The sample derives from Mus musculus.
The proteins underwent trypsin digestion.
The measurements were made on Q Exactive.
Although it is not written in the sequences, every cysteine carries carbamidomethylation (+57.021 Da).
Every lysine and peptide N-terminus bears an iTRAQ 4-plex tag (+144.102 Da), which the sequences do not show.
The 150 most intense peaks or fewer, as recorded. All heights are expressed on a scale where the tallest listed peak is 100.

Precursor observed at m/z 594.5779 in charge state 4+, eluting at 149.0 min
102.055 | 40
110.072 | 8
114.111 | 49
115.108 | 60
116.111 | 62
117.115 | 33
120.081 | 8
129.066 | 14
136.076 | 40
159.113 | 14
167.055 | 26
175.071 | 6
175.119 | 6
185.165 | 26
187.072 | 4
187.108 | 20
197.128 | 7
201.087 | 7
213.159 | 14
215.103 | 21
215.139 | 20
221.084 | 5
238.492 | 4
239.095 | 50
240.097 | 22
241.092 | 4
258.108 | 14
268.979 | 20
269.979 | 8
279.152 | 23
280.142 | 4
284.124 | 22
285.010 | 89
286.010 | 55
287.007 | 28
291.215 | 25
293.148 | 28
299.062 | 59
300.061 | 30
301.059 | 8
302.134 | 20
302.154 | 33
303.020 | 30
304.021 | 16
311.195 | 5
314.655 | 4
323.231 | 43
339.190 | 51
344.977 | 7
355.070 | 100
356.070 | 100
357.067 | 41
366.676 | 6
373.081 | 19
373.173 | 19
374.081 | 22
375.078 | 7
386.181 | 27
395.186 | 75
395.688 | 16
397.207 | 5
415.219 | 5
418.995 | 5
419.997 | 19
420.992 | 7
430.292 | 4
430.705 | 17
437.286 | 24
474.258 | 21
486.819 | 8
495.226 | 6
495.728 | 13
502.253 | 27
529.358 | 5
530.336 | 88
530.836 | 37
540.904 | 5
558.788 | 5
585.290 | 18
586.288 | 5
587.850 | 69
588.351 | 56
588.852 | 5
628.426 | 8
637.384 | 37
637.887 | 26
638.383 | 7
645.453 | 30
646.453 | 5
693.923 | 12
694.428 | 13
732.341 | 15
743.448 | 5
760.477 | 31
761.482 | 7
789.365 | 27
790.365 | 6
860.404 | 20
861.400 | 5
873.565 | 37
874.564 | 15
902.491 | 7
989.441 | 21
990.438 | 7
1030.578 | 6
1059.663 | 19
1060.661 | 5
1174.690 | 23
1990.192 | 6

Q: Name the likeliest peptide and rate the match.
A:
1) GHYTEGAELVDSVLDVVRK - 0.99

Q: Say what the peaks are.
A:
102.055  imm E
110.072  imm H
114.111  reporter
115.108  reporter
116.111  reporter
117.115  reporter
129.066  int(GA)
136.076  imm Y
159.113  int(SV-CO)
185.165  int(LV-CO)
187.072  int(EG)
187.108  int(SV)
201.087  int(AE)
213.159  int(LV)
215.103  int(VD)
240.097  int(EGA-H2O)
258.108  int(EGA)
284.124  int(VDS-H2O)
291.215  y1
293.148  b4-H2O++
302.134  int(VDS)
302.154  b4++
311.195  a2
323.231  y4++
339.190  b2
366.676  b5++
386.181  b6-H2O++
395.186  b6++
395.688  b6++ isotope
415.219  int(LVDS)
430.292  y2-NH3
430.705  b7++
437.286  y6++
474.258  a3
486.819  y7++
495.226  b8++
502.253  b3
529.358  y3-NH3
530.336  y8++
530.836  y8++ isotope
585.290  b4-H2O
586.288  b4-H2O isotope
587.850  y9++
588.351  y9++ isotope
588.852  y9++ 2nd isotope
628.426  y4-NH3
637.384  y10++
637.887  y10++ isotope
638.383  y10++ 2nd isotope
645.453  y4
646.453  y4 isotope
693.923  y11++
694.428  y11++ isotope
732.341  b5
743.448  y5-NH3
760.477  y5
761.482  y5 isotope
789.365  b6
790.365  b6 isotope
860.404  b7
861.400  b7 isotope
873.565  y6
874.564  y6 isotope
989.441  b8
990.438  b8 isotope
1059.663  y8
1060.661  y8 isotope
1174.690  y9

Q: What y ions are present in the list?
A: y1, y4, y5, y6, y7, y8, y9, y10 and y11.